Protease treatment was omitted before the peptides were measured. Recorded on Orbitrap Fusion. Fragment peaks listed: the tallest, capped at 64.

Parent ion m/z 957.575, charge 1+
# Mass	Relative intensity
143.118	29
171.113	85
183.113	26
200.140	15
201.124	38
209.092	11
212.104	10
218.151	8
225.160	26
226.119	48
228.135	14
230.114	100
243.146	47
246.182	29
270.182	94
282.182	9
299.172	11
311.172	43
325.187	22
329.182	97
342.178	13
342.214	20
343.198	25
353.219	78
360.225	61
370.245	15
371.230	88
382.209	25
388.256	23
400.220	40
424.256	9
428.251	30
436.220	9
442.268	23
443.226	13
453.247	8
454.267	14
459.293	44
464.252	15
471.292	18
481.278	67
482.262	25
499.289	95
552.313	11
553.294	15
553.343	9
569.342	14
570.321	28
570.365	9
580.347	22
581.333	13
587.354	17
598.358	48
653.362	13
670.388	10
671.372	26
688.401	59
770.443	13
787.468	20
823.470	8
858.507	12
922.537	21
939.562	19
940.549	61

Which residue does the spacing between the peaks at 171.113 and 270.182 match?
Observed difference: 99.069. Matching residue: valine (V). Residue mass: 99.068.

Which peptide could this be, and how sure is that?
AVVTQVNKV 99%

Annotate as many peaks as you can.
  143.118 a2
  171.113 b2
  183.113 internal-VT-H2O
  200.140 internal-QV-CO
  201.124 internal-VT
  212.104 internal-TQ-H2O
  228.135 internal-QV
  230.114 internal-TQ
  243.146 internal-NK
  246.182 y2
  270.182 b3
  311.172 internal-VTQ-H2O
  329.182 internal-VTQ
  342.178 internal-QVN
  342.214 y3-H2O
  353.219 b4-H2O
  360.225 y3
  371.230 b4
  428.251 internal-VVTQ
  442.268 y4-NH3
  443.226 internal-TQVN
  459.293 y4
  471.292 a5
  481.278 b5-H2O
  482.262 b5-NH3
  499.289 b5
  570.321 y5-NH3
  570.365 a6
  580.347 b6-H2O
  581.333 b6-NH3
  587.354 y5
  598.358 b6
  670.388 y6-H2O
  671.372 y6-NH3
  688.401 y6
  770.443 y7-NH3
  787.468 y7
  823.470 b8-NH3
  939.562 p-H2O
  940.549 p-NH3

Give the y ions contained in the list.
y2, y3, y4, y5, y6 and y7.